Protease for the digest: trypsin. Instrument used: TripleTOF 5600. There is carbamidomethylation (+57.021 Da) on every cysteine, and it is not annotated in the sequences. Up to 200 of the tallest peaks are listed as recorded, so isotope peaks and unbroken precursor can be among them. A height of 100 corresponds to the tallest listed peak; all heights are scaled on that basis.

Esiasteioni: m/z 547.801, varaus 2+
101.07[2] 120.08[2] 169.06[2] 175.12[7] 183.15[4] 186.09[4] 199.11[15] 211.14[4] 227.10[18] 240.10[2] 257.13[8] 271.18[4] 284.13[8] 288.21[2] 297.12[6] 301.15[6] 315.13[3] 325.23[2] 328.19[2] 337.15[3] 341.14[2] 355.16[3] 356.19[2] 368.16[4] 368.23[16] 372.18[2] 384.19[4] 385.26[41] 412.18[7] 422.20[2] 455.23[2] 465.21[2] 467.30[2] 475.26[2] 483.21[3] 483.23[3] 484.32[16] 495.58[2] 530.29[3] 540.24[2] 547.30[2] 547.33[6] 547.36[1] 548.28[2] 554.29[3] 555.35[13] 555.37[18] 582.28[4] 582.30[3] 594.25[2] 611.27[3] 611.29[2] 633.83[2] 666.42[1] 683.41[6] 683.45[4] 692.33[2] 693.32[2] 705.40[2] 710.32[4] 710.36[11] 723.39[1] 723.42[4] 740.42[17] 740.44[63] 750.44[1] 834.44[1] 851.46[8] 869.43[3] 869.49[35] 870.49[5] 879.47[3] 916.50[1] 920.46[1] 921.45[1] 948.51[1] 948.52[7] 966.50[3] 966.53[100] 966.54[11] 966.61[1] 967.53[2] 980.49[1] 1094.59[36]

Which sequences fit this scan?
GAPEGQAVPLR
Confidence in the match: 99%

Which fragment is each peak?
{"101.07": "a2", "175.12": "y1", "183.15": "internal PL-CO", "186.09": "internal GQ", "199.11": "internal PE-CO", "211.14": "internal PL", "227.10": "internal PE", "257.13": "internal GQA", "271.18": "y2-NH3", "284.13": "internal PEG", "288.21": "y2", "297.12": "internal EGQ-H2O", "315.13": "internal EGQ", "337.15": "b4-H2O", "355.16": "b4", "356.19": "internal GQAV", "368.23": "y3-NH3", "384.19": "a5", "385.26": "y3", "412.18": "b5", "467.30": "y4-NH3", "475.26": "y9-NH3++", "484.32": "y4", "540.24": "b6", "555.37": "y5", "594.25": "b7-NH3", "611.27": "b7", "666.42": "y6-NH3", "683.41": "y6", "692.33": "b8-H2O", "693.32": "b8-NH3", "710.36": "b8", "723.42": "y7-NH3", "740.44": "y7", "851.46": "y8-H2O", "869.49": "y8", "870.49": "y8 M+1", "920.46": "b10", "921.45": "b10 M+1", "948.52": "y9-H2O", "966.53": "y9", "967.53": "y9 M+1", "1094.59": "p"}

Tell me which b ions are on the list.
b4, b5, b6, b7, b8 and b10.

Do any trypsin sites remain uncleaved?
Zero missed sites.

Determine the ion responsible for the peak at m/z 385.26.
m/z 385.26: y3, the last 3 residues (PLR), charge 1+.